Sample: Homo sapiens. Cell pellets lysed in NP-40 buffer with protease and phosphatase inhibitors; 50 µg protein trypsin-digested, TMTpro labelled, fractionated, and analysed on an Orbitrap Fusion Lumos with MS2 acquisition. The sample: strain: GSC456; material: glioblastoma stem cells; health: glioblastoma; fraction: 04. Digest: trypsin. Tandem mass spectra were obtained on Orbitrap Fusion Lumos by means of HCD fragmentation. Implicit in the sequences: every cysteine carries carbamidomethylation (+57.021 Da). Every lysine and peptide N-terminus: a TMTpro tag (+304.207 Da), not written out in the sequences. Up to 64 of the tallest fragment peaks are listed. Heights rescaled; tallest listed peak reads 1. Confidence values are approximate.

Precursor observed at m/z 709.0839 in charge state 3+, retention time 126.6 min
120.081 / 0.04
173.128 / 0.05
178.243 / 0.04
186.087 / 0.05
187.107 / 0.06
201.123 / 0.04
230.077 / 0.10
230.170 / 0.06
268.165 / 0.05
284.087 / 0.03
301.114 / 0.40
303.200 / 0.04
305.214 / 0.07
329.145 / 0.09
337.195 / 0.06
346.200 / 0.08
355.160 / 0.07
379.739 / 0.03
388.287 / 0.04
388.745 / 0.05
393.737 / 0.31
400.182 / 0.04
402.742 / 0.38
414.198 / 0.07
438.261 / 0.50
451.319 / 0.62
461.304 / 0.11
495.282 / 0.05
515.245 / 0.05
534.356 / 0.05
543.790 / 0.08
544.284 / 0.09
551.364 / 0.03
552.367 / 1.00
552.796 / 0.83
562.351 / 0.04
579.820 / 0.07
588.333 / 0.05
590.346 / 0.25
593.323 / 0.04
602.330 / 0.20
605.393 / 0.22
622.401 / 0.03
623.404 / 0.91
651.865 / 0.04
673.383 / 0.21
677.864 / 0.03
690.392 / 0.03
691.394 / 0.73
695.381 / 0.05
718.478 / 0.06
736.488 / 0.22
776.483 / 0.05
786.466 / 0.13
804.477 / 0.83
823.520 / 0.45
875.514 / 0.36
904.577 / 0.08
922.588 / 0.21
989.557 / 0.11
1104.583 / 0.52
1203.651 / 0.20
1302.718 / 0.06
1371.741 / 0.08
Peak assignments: 451.32 y1 | 552.37 y2 | 623.40 y3 | 736.49 y4 | 823.52 y5 | 922.59 y6 | 461.30 b2 | 590.35 b3 | 691.39 b4 | 804.48 b5 | 875.51 b6 | 989.56 b7 | 1104.58 b8 | 1203.65 b9 | 1302.72 b10 | 534.36 y2-H2O | 605.39 y3-H2O | 303.20 y3-H2O^2 | 718.48 y4-H2O | 904.58 y6-H2O | 673.38 b4-H2O | 786.47 b5-H2O | 1371.74 b11-H2O | 562.35 a3 | 776.48 a5 | 173.13 internal SL-CO | 186.09 internal AN | 187.11 internal VS | 201.12 internal SL | 230.08 internal ND | 301.11 internal AND | 329.15 internal NDV | 400.18 internal ANDV | 414.20 internal IAND | 305.21 tag ion
Peptide matches:
* GVETIANDVVSLATK - 99%
Modifications: only the fixed ones
Chemical formula: C81[13C]14H163N19[15N]4O30
Precursor mass error: +0.5 ppm
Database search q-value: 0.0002
Protein: Dihydrolipoyllysine-residue acetyltransferase component of pyruvate dehydrogenase complex, mitochondrial (DLAT, P10515)
Location: 533-547
Organism: Homo sapiens
Neutral mass: 2124.230 Da
Order not shown by the fragments: G1-V2